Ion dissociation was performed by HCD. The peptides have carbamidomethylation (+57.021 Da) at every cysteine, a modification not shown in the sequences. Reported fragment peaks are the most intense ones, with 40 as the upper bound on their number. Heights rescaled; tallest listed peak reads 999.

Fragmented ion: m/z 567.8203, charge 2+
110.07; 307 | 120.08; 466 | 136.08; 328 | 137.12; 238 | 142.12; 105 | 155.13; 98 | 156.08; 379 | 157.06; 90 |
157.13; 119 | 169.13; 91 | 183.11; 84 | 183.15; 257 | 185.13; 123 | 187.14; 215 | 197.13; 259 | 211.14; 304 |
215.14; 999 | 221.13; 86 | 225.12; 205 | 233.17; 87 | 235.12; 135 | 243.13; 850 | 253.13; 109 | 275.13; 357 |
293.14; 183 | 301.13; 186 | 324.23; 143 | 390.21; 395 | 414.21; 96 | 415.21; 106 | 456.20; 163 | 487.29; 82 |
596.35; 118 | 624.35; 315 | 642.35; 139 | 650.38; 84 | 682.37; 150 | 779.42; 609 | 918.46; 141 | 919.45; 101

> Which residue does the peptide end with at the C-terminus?
Histidine, i.e. H.

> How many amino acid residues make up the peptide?
9 residues.

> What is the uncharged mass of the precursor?
By the relation M = (m/z − 1.00728) × 2, M is 1133.626 Da.

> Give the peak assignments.
y1 (156.08); y2 (293.14); y3 (456.20); y5 (682.37); y6 (779.42); y6^2+ (390.21); b2 (243.13); y2-18 (275.13); b2-18 (225.12); a2 (215.14); int LP-28 (183.15); int LP (211.14); int YH (301.13); int LLP (324.23); int IYH (414.21); int PLIY (487.29); int PLIYH (624.35); imm. H (110.07); imm. Y (136.08)

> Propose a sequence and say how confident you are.
ELLPLIYHH (confidence 99%)

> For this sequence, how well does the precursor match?
The theoretical m/z is 567.8189, which gives an error of +2.4 ppm.

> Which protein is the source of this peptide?
Treacle protein (TCOF1, Q13428), residues 9 to 17.

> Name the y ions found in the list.
y1, y2, y3, y5 and y6.

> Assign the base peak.
The peak at m/z 215.14 comes from a2, that is, the first 2 residues (EL), charge 1+, minus CO.